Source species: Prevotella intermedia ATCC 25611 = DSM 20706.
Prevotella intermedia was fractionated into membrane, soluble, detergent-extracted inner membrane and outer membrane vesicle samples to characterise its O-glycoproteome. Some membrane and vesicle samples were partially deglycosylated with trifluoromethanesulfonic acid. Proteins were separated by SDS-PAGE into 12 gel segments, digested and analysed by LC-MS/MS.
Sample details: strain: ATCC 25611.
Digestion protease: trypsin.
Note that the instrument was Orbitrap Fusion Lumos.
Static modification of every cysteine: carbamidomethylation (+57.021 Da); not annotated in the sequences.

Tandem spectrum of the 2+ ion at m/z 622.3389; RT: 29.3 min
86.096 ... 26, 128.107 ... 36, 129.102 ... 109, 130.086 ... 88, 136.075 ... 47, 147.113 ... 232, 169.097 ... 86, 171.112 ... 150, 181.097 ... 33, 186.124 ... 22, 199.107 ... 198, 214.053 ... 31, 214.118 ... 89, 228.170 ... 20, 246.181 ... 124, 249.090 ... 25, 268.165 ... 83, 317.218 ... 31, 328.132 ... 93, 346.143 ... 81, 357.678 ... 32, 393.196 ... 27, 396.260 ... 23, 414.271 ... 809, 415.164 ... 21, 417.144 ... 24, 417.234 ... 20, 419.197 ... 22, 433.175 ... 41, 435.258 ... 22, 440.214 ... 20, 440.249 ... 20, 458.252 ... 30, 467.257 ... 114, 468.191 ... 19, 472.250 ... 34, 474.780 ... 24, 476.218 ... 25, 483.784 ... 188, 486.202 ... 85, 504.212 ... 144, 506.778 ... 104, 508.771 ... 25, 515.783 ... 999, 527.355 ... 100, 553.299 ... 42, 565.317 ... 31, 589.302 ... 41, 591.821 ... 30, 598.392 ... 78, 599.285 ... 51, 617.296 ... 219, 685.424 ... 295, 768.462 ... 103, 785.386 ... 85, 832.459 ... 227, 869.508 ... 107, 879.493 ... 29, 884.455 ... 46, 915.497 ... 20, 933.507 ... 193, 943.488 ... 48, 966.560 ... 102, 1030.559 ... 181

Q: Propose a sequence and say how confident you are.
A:
1) GGVPTM[Oxidation]SAIPAVK (0.99)

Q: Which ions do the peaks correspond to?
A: 515.783 = y10(2+), 414.271 = y4, 685.424 = y7, 147.113 = y1, 832.459 = y8, 617.296 = internal-PTM[Oxidation]SAI, 199.107 = internal-PT, 933.507 = y9, 483.784 = y10-CH4SO(2+), 1030.559 = y10, 171.112 = internal-AV, 504.212 = internal-PTM[Oxidation]SA, 246.181 = y2, 467.257 = y9(2+), 129.102 = y1-H2O, 869.508 = y9-CH4SO, 506.778 = y10-H2O(2+), 768.462 = y8-CH4SO, 966.560 = y10-CH4SO, 527.355 = y5, 328.132 = internal-PTM[Oxidation]-H2O, 214.118 = b3, 130.086 = y1-NH3, 169.097 = internal-PA, 268.165 = internal-PAV, 346.143 = internal-PTM[Oxidation], 598.392 = y6, 433.175 = internal-PTM[Oxidation]S, 181.097 = internal-PT-H2O, 317.218 = y3, 565.317 = y11(2+), 458.252 = y9-H2O(2+), 86.096 = L/I immonium, 249.090 = internal-TM[Oxidation], 396.260 = y4-H2O, 435.258 = y9-CH4SO(2+), 419.197 = internal-M[Oxidation]SAI, 186.124 = a3, 915.497 = y9-H2O, 228.170 = y2-H2O

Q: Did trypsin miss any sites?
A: The peptide contains none.